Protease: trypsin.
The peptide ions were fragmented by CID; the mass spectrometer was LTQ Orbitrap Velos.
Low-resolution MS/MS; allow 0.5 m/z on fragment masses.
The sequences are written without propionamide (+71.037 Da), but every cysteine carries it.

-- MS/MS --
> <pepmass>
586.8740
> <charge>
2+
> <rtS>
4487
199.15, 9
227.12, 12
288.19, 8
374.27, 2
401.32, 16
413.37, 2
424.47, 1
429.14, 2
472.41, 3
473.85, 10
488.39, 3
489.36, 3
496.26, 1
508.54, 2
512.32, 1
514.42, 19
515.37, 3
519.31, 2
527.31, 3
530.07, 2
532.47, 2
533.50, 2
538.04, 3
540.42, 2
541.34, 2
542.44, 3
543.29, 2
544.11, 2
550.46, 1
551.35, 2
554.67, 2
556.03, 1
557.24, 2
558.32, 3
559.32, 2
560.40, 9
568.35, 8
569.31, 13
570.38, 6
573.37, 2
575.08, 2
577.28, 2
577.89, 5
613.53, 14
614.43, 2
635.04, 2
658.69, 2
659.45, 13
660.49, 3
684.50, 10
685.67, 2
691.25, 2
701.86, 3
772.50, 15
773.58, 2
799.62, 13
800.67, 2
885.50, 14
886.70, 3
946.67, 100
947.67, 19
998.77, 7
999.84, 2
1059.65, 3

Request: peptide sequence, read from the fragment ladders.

The neutral mass is 1171.733 Da for the 2+ precursor at m/z 586.8740.

We read the y series from the C-terminus, starting from water plus a proton (19.018):
y2 288.19: +269.17 = a gap that could be L/I + R
y3 401.32: +113.13 = L/I
y4 514.42: +113.10 = L/I
y5 613.53: +99.11 = V
y6 684.50: +70.97 = A
y7 799.62: +115.12 = D
y8 946.67: +147.05 = F
y9 1059.65: +112.98 = L/I
Gap from the last y ion to MH+: 113.09 = L/I

b series | from N-terminus | start H+ (1.007):
b2 227.12: +226.11 = a gap that could be E + P, or L/I + L/I
b3 374.27: +147.15 = F
b4 489.36: +115.09 = D
b5 560.40: +71.04 = A
b6 659.45: +99.05 = V
b7 772.50: +113.05 = L/I
b8 885.50: +113.00 = L/I
b9 998.77: +113.27 = L/I
The whole peptide (MH+ - H2O) lies 155.96 above the last b ion, matching R

Assigned peptide IIFDAVLLLR, theoretical mass 1171.733 Da. Telling L from I takes more than these masses.

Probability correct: 99%
Peak assignments: y(2) (288.19); y(3) (401.32); y(4) (514.42); y(5) (613.53); y(6) (684.50); y(7) (799.62); y(8) (946.67); y(8) 2+ (473.85); y(9) (1059.65); b(2) (227.12); b(3) (374.27); b(4) (489.36); b(5) (560.40); b(6) (659.45); b(7) (772.50); b(8) (885.50); b(9) (998.77); b(5)-H2O (542.44); a(2) (199.15); precursor-H2O 2+ (577.89); y(4) M+1 (515.37); y(5) M+1 (614.43); b(6) M+1 (660.49); y(6) M+1 (685.67); b(7) M+1 (773.58); y(7) M+1 (800.67); y(8) M+1 (947.67); b(9) M+1 (999.84)